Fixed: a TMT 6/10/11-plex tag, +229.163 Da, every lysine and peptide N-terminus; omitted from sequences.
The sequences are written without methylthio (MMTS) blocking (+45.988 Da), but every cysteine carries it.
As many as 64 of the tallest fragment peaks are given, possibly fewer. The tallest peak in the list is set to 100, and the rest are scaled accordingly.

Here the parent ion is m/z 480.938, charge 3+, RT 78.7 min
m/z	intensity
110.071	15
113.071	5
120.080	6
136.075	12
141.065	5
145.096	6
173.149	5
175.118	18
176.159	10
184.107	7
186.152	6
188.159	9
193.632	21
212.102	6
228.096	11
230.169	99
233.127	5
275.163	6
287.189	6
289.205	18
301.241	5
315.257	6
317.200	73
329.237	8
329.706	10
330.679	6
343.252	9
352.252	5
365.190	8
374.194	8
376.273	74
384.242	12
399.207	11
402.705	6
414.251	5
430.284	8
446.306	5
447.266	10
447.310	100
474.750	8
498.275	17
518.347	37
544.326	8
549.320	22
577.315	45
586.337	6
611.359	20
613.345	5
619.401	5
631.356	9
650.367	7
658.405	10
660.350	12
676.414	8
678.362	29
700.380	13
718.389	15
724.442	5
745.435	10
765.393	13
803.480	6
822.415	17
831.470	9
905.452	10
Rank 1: SPYTSGTAAK 99%
PTMs: only the fixed ones | Elemental formula: C58[13C]8H107N13[15N]2O20 | Calculated monoisotopic mass: 1439.8026 Da | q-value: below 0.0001 | Measured neutral mass: 1439.792 Da | Order taken from the database: none
Ion assignments: 447.310 is y2, 230.169 is whole tag, 376.273 is y1, 317.200 is b1, 577.315 is b3, 518.347 is y3, 678.362 is b4, 549.320 is a3, 289.205 is a1, 822.415 is b6, 765.393 is b5, 660.350 is b4-H2O, 136.075 is Y immonium, 658.405 is y5-H2O, 329.706 is y5-H2O++, 745.435 is y6-H2O, 905.452 is b7-H2O, 676.414 is y5, 430.284 is y2-NH3, 650.367 is a4, 414.251 is b2

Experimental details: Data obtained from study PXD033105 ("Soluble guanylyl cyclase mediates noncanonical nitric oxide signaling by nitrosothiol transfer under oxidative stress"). Species in the dataset: Mus musculus and Rattus norvegicus. Proteins digested with trypsin, TMT 10-plex labelled, pooled, high-pH RP fractionated; biotinylated (formerly S-nitrosated) peptides enriched by avidin affinity; nano-LC C18 on Orbitrap, data-dependent CID MS/MS. Protease used: trypsin. Source instrument: Q Exactive HF.